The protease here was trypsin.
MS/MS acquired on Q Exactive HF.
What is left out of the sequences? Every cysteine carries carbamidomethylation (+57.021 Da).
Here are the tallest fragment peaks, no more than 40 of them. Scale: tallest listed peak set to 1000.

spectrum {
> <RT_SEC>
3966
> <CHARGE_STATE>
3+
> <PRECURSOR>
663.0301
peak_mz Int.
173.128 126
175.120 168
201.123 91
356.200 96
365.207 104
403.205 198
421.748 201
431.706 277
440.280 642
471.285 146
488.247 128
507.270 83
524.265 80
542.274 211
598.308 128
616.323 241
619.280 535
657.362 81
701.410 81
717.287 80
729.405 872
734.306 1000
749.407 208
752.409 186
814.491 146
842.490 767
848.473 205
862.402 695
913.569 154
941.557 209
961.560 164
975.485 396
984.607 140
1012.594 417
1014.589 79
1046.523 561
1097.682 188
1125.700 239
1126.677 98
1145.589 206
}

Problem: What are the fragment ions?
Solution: {"175.120": "y(1)", "403.205": "y(4)", "619.280": "y(6)", "734.306": "y(7)", "862.402": "y(8)", "431.706": "y(8)++", "975.485": "y(9)", "488.247": "y(9)++", "1046.523": "y(10)", "1145.589": "y(11)", "616.323": "b(5)", "729.405": "b(6)", "365.207": "b(6)++", "842.490": "b(7)", "421.748": "b(7)++", "941.557": "b(8)", "471.285": "b(8)++", "1012.594": "b(9)", "717.287": "y(7)-NH3", "598.308": "b(5)-H2O", "356.200": "b(6)-H2O++", "701.410": "a(6)", "814.491": "a(7)", "913.569": "a(8)"}

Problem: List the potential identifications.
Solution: RNPFTLLVALKDSENGGR (very strong)

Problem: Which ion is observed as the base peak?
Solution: The signal at m/z 734.306 is annotated y(7): the last 7 residues (DSENGGR), charge 1+.